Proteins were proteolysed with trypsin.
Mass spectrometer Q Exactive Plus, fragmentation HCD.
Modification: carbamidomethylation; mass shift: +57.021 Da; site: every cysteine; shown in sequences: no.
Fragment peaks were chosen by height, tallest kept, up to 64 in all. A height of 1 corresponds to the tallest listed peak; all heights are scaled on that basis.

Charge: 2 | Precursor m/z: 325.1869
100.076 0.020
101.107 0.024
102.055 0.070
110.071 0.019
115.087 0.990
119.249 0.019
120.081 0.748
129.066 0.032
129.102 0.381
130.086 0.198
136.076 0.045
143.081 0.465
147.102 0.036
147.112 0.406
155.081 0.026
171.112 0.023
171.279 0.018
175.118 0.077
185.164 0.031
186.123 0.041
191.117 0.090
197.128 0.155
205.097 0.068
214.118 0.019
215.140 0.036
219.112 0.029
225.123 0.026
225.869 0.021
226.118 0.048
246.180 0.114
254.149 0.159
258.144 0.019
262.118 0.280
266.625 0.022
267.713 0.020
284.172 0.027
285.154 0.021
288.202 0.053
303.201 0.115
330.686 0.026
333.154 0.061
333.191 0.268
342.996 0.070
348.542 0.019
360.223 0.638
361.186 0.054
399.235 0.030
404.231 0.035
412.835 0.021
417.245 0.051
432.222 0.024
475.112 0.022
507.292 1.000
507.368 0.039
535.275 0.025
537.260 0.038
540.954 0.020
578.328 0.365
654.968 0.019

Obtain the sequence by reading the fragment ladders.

Precursor m/z = 325.1869, charge = 2+, neutral mass = 648.359 Da.

y series, read from the C-terminus, starting from water plus a proton (19.018):
y1 147.112: +128.094 = K
y2 246.180: +99.068 = V
y3 303.201: +57.021 = G
y4 360.223: +57.022 = G
y5 507.292: +147.069 = F
y6 578.328: +71.036 = A
End of the y ladder to MH+: 71.04 = A

The sequence assigned to this spectrum is AAFGGVK, and its computed mass is 648.360 Da.

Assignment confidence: 99%
Marked peaks: {"imm(K)": 101.11, "a2": 115.09, "imm(F)": 120.08, "y1-H2O": 129.10, "y1-NH3": 130.09, "b2": 143.08, "y1": 147.11, "internal-AF-CO": 191.12, "internal-FG": 205.10, "internal-GGV": 214.12, "internal-AF": 219.11, "y2": 246.18, "y5++": 254.15, "internal-FGG": 262.12, "y3": 303.20, "internal-AFGG": 333.15, "y4": 360.22, "internal-FGGV": 361.19, "y5": 507.29, "y6": 578.33}